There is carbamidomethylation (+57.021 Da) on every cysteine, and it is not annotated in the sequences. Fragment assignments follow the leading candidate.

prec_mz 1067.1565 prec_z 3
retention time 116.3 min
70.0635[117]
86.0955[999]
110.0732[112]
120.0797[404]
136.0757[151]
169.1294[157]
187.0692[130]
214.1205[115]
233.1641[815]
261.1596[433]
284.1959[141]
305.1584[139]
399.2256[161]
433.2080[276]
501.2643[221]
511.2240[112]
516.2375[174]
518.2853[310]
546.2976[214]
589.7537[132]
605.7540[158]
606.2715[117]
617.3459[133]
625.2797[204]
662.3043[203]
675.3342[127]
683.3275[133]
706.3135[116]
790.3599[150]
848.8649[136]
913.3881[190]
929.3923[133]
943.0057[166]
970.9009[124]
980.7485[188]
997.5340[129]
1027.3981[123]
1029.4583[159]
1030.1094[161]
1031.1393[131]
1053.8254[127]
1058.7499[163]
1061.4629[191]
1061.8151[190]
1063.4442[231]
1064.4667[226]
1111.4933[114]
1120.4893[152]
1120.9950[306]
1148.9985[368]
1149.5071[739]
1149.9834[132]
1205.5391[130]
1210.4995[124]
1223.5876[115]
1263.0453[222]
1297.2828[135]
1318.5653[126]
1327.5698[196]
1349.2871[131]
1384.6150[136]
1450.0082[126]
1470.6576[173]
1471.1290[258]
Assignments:
immonium L/I: 86.0955
immonium H: 110.0732
immonium F: 120.0797
int. GE: 187.0692
a2: 233.1641
b2: 261.1596
int. LGL: 284.1959
y2-NH3: 305.1584
int. DLGL: 399.2256
b4: 433.2080
b5: 546.2976
y10^2+: 605.7540
y11^2+: 662.3043
b6: 675.3342
b7: 790.3599
y14^2+: 848.8649
y15^2+: 913.3881
y16^2+: 970.9009
y26^3+: 1029.4583
p-NH3^3+: 1061.4629
y9: 1063.4442
y18-H2O^2+: 1111.4933
y18^2+: 1120.4893
y18^2+ M+1: 1120.9950
y19^2+: 1148.9985
y19^2+ M+1: 1149.5071
y20^2+: 1205.5391
y10: 1210.4995
y21^2+: 1263.0453
y22-H2O^2+: 1318.5653
y22^2+: 1327.5698
Peptide: LFDGLEDLGLWDECNVLFSSDHGEEFR, very high, 99%
PTMs: only the fixed ones | Calculated monoisotopic mass: 3198.4240 Da | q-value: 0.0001 | Measured neutral mass: 3198.448 Da

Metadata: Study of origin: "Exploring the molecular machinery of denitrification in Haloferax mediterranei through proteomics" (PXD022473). The sample was obtained from Haloferax mediterranei ATCC 33500. The sample: strain: R-4 (ATCC 33500); material: membrane fraction (detergent micelles); genotype: wild type; treatment: anaerobic with 50 mM nitrate (denitrifying); time: 6 days anaerobic incubation; medium: 20% salt water with 0.5% yeast extract; extract: Triton X-100 solubilised membrane proteins; method: reversed-phase peptide LC, positive ESI QTOF, Auto MS/MS. Proteolytic enzyme: trypsin. Fragmentation type: CID.